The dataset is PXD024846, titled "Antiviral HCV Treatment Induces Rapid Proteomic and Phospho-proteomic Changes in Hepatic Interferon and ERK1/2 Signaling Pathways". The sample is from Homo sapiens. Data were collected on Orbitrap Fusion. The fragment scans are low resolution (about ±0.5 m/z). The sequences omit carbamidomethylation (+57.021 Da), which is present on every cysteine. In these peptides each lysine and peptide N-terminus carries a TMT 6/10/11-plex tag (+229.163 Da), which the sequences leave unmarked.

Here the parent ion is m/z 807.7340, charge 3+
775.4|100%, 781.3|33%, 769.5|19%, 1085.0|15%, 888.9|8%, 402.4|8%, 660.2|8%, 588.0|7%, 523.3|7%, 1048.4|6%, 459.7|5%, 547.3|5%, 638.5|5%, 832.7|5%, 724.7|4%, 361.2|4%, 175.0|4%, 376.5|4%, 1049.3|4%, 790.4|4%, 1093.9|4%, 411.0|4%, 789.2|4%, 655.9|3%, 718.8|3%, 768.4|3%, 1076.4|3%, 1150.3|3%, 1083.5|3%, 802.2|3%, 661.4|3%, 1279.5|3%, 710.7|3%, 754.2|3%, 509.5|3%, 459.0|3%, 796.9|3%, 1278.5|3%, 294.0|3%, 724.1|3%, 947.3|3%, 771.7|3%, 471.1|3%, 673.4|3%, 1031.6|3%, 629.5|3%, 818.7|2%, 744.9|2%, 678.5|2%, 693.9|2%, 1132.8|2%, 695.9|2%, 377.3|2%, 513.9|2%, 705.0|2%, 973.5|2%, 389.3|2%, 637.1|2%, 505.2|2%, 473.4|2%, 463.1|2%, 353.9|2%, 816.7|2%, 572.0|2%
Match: KFS(+79.97)NQETCVEIGESVR - firm, 99%
PTMs: phosphorylation on S3 | Bonds covered: 7 of 15 | Organism: Homo sapiens
Fragment assignments: 175.0 = y1 | 361.2 = y3 | 402.4 = b3-H3PO4++ | 523.3 = b5-H3PO4++ | 547.3 = y5 | 588.0 = b6-H3PO4++ | 638.5 = b7-H3PO4++ | 660.2 = y6 | 775.4 = prec-H3PO4+++ | 789.2 = y7 | 832.7 = b10-H3PO4++ | 888.9 = b11-H3PO4++ | 1048.4 = y9 | 1049.3 = y9 iso1 | 1278.5 = y11